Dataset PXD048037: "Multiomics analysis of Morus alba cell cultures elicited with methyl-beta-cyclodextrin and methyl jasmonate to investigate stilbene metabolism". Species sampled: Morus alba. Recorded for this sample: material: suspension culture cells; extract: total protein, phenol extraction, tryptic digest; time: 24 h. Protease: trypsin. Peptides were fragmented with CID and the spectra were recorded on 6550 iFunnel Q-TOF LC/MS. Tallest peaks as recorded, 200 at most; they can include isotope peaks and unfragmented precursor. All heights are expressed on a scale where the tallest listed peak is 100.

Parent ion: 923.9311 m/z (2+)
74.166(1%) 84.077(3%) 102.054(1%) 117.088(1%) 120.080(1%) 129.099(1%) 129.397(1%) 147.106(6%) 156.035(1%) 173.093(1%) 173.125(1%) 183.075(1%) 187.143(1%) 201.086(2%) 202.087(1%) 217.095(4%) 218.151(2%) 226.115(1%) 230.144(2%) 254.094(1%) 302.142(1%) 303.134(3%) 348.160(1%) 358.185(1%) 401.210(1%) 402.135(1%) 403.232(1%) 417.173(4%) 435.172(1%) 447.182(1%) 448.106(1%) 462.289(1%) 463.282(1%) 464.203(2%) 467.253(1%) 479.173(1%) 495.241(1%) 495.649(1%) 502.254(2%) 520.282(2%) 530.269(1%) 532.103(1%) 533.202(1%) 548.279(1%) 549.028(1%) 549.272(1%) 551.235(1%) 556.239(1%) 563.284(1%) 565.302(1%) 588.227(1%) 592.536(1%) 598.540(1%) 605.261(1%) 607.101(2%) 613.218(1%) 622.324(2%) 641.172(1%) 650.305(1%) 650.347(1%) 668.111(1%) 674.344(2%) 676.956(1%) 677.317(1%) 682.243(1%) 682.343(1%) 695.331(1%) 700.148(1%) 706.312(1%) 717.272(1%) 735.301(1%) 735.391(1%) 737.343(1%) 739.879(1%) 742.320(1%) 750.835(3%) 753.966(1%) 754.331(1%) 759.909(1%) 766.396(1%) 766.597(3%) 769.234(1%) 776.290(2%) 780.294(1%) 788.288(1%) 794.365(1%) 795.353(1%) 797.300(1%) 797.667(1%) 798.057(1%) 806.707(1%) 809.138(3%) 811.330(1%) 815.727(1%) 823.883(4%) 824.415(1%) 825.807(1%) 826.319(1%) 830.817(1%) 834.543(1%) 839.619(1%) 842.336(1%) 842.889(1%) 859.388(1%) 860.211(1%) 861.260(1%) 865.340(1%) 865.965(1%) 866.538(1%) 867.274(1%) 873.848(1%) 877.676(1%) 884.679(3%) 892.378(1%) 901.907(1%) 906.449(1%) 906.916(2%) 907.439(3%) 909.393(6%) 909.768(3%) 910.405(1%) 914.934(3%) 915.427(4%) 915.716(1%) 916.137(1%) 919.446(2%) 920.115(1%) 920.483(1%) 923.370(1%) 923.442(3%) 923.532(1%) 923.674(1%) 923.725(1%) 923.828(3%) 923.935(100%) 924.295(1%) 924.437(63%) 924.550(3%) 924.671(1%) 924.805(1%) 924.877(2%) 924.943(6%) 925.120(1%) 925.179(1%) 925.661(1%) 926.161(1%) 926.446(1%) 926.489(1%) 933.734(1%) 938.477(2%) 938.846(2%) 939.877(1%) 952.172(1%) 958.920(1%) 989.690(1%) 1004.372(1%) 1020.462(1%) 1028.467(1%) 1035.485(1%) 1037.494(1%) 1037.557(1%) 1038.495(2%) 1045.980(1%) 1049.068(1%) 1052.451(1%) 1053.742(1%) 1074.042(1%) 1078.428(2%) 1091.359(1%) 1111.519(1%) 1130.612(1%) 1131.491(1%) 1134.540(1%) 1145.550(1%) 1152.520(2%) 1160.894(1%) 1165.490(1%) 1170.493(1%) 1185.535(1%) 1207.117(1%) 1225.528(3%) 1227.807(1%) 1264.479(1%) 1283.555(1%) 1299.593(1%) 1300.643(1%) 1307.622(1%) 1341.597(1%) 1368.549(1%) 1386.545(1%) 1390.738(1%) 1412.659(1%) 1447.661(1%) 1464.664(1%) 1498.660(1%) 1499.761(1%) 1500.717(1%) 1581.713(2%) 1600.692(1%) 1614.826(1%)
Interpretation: EAFSLFDKDGDGCITTK
Match probability: 99%
Mods: none
Chemical formula: C80H123N19O29S
Theoretical neutral mass: 1845.8455 Da
Intensity explained: 56%
Protein: Calmodulin-related protein (L484_022525, W9SI08)
Precursor neutral mass: 1845.848 Da
Residues whose order the peaks leave open: E1-A2, T15-K17
Fragment ions: a1 at 102.054; imm(F) at 120.080; a2 at 173.093; b2-H2O at 183.075; b2 at 201.086; b2 13C at 202.087; b3 at 348.160; b4-H2O at 417.173; y4 at 462.289; b5-H2O at 530.269; b5 at 548.279; y5 at 565.302; y6 at 622.324; y12^2 at 650.305; b6-H2O at 677.317; b6 at 695.331; y7 at 737.343; y8 at 794.365; y15^2 at 823.883; y9-NH3 at 892.378; y9 at 909.393; prec-H2O^2 at 914.934; prec-NH3^2 at 915.427; prec^2 at 923.935; prec^2 13C at 924.437; b8 at 938.477; y10-NH3 at 1020.462; b9-H2O at 1035.485; y10 at 1037.494; y11 at 1152.520; b11 at 1225.528; y12 at 1299.593; b13-NH3 at 1368.549; y13 at 1412.659; b14 at 1498.660; b15-H2O at 1581.713